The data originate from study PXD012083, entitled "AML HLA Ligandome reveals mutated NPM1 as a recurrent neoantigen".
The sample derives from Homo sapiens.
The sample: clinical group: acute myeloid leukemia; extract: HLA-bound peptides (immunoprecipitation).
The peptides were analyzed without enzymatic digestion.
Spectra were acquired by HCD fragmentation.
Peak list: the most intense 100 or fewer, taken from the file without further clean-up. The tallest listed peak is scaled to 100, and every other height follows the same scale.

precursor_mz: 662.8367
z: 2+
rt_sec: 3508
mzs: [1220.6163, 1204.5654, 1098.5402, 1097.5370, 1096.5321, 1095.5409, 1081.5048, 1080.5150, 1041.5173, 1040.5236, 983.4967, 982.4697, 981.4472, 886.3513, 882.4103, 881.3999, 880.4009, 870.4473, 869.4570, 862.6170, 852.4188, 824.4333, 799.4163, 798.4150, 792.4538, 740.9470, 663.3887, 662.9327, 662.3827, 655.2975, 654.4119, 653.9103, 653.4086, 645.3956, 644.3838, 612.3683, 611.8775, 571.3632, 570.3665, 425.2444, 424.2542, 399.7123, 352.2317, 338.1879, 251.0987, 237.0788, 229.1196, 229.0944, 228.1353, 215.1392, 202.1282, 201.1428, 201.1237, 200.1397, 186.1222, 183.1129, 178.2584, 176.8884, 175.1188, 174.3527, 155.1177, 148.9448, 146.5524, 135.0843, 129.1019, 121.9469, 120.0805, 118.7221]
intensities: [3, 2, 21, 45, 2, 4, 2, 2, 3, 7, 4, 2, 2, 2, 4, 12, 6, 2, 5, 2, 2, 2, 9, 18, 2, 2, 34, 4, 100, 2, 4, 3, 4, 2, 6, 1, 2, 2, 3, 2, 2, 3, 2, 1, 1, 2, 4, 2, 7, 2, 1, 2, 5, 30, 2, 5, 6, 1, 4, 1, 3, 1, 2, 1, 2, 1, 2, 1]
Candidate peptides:
* NIGGNAPSYIYR: very strong
Modifications: none
Chemical formula: C59H89N17O18
Protein match: Translation initiation factor eIF2B subunit beta (EIF2B2, P49770)
Protein's organism: Homo sapiens
Ions assigned:
y1 +R 175.12
y2 +Y 338.19
y6 798.42
y6++ 399.71
y7 +A 869.46
y8 +N 983.50
y9 +G 1040.52
y10 +G 1097.54
b2 +NI 228.14
y7-NH3 852.42
y10-NH3 1080.52
a2 200.14
int GGN 229.09
a2 isotope 201.14
y6 isotope 799.42
y10 isotope 1098.54